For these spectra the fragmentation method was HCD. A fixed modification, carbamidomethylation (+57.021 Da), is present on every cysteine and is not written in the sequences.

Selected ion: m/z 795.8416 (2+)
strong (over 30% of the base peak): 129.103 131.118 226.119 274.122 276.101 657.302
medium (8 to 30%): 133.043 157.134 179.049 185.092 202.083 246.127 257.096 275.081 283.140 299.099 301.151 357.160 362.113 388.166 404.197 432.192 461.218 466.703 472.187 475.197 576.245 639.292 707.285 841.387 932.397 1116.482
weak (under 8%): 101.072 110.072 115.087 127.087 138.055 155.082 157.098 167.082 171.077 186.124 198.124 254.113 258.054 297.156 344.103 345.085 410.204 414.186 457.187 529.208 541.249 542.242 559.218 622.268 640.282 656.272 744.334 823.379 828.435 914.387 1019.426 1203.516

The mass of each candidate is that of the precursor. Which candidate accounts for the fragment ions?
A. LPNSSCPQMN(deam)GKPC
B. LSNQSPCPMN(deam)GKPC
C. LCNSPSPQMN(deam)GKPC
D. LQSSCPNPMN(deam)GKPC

Answer C: LCNSPSPQMN(deam)GKPC.

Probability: 99%
Peak annotations:
101.072  Q immonium
133.043  C(cam) immonium
157.098  SP-CO internal
167.082  SP-H2O internal
179.049  y(1)
185.092  SP internal
186.124  GK internal
198.124  PQ-CO internal
202.083  NS internal
226.119  PQ internal
246.127  a(2)
274.122  b(2)
275.081  CN internal
276.101  y(2)
301.151  N(deam)GK internal
344.103  CNS-H2O internal
357.160  PQM internal
362.113  CNS internal
388.166  b(3)
404.197  y(3)
410.204  PSPQ internal
432.192  MN(deam)GK internal
457.187  b(4)-H2O
461.218  y(4)
466.703  y(8)^2
472.187  PQMN(deam) internal
475.197  b(4)
529.208  PQMN(deam)G internal
559.218  y(5)-NH3
576.245  y(5)
656.272  PSPQMN(deam) internal
657.302  PQMN(deam)GK internal
707.285  y(6)
932.397  y(8)
1019.426  y(9)
1116.482  y(10)
1203.516  y(11)